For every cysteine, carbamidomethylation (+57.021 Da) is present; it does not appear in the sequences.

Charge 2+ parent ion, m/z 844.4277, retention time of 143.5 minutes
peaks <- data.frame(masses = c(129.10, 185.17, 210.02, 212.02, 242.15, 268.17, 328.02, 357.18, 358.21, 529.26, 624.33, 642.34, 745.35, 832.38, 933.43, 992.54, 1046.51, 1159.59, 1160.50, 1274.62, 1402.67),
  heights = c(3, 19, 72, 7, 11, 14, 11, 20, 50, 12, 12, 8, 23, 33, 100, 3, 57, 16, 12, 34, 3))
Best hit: ATIQDLITSGSQDPNK (confidence 0.99)
Formula: C70H118N20O28
Error: -0.9 ppm
Explained intensity: 76%
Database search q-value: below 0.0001
Taxon: Pseudomonas putida
Neutral mass: 1686.841 Da
Annotation:
358.21 y3
745.35 y7
832.38 y8
933.43 y9
1046.51 y10
1159.59 y11
1274.62 y12
1402.67 y13
529.26 b5
642.34 b6
129.10 y1-H2O
268.17 b3-H2O
624.33 b6-H2O
242.15 internal-IQ
357.18 internal-IQD

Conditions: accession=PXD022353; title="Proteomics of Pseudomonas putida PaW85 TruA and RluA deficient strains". Sample source (organism): Pseudomonas putida KT2440. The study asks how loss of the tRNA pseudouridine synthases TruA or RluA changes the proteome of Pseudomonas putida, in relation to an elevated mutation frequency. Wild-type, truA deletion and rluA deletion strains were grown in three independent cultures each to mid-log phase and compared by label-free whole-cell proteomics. Recorded for this sample: strain: PaW85 (KT2440 isogenic); material: whole cells; genotype: truA deletion; medium: M9 glucose + casamino acids; time: mid-log phase. Enzyme: trypsin. The spectra were recorded on LTQ Orbitrap XL.